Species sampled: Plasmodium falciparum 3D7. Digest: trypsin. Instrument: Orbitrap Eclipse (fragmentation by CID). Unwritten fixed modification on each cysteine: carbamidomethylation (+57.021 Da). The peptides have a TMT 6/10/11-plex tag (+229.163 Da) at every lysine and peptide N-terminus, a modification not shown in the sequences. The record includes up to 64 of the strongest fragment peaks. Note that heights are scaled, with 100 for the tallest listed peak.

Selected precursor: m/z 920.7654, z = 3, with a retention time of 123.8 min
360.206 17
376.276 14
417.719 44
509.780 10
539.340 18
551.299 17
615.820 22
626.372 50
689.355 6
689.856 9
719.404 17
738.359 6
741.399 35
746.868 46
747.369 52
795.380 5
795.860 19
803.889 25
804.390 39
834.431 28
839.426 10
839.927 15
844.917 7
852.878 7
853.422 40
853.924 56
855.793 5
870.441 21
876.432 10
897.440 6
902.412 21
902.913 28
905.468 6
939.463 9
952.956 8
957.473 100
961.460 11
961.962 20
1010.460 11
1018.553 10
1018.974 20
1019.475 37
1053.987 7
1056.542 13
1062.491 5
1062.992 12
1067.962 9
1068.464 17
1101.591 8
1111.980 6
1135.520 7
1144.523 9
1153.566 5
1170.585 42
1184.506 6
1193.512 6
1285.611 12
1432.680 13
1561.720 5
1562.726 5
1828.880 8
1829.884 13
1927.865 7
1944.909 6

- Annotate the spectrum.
  376.276 [y(1)]; 539.340 [y(2)]; 626.372 [y(3)]; 741.399 [y(4)]; 870.441 [y(5)]; 957.473 [y(6)]; 1056.542 [y(7)]; 1170.585 [y(8)]; 1285.611 [y(9)]; 1432.680 [y(10)]; 1561.720 [y(11)]; 719.404 [b(4)]; 360.206 [b(4)++]; 834.431 [b(5)]; 417.719 [b(5)++]; 905.468 [b(6)]; 1018.553 [b(7)]; 509.780 [b(7)++]; 795.860 [b(11)++]; 852.878 [b(12)++]; 902.412 [b(13)++]; 1067.962 [b(16)++]; 853.422 [y(5)-NH3]; 939.463 [y(6)-H2O]; 1153.566 [y(8)-NH3]; 1828.880 [y(14)-H3PO4]; 1101.591 [b(8)-H3PO4]; 551.299 [b(8)-H3PO4++]; 615.820 [b(9)-H3PO4++]; 689.355 [b(10)-H3PO4++]; 746.868 [b(11)-H3PO4++]; 803.889 [b(12)-H3PO4++]; 961.460 [b(15)-H3PO4++]; 1018.974 [b(16)-H3PO4++]; 1062.491 [b(17)-H3PO4++]; 1184.506 [b(18)-NH3++]; 689.856 [b(10)-H3PO4++ M+1]; 747.369 [b(11)-H3PO4++ M+1]; 804.390 [b(12)-H3PO4++ M+1]; 902.913 [b(13)++ M+1]; 961.962 [b(15)-H3PO4++ M+1]; 1019.475 [b(16)-H3PO4++ M+1]; 1062.992 [b(17)-H3PO4++ M+1]; 1068.464 [b(16)++ M+1]; 1562.726 [y(11) M+1]; 1829.884 [y(14)-H3PO4 M+1]

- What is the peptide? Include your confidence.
  RAFDDAIT(+79.97)EFDNVSEDSYK
Conf.: 99%

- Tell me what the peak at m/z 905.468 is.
  The m/z 905.468 peak is b(6), meaning the first 6 residues (RAFDDA), charge 1+.

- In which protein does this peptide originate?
  14-3-3 protein I (14-3-3I, C0H4V6), residues 209 to 227.

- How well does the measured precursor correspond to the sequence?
  Computed m/z 920.7650, giving +0.4 ppm error.

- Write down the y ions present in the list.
  y1, y2, y3, y4, y5, y6, y7, y8, y9, y10 and y11.